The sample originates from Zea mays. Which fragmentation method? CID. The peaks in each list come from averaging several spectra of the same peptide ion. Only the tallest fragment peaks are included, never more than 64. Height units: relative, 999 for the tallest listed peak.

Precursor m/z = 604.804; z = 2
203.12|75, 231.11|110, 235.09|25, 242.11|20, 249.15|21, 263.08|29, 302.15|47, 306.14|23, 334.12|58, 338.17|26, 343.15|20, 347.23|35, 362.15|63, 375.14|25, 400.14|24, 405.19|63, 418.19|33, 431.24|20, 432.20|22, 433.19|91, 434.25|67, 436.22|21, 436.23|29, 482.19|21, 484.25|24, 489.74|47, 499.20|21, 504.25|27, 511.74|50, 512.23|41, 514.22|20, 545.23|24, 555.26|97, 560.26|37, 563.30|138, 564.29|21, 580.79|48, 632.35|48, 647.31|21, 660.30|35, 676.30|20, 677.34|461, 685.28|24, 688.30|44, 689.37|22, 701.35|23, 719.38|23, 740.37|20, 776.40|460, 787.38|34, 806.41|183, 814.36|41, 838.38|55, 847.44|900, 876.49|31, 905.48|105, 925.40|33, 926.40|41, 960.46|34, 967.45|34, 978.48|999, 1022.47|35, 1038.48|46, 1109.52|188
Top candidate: VMMAVNESSLK
Assignment confidence: 99%
Mods: none; Chemical formula: C50H89N13O17S2; Monoisotopic mass: 1207.5941 Da; Cleavages seen: 8 of 10
Annotation: 203.12 [a2+]; 231.11 [b2+]; 302.15 [internal MAV]; 334.12 [internal MMA]; 343.15 [internal VNE]; 347.23 [y3+]; 362.15 [b3+]; 405.19 [a4+]; 433.19 [b4+]; 434.25 [y4+]; 489.74 [y9++]; 555.26 [y10++]; 563.30 [y5+]; 564.29 [y5+ iso1]; 660.30 [y6-NH3+]; 677.34 [y6+]; 776.40 [y7+]; 847.44 [y8+]; 960.46 [y9-H2O+]; 978.48 [y9+]; 1109.52 [y10+]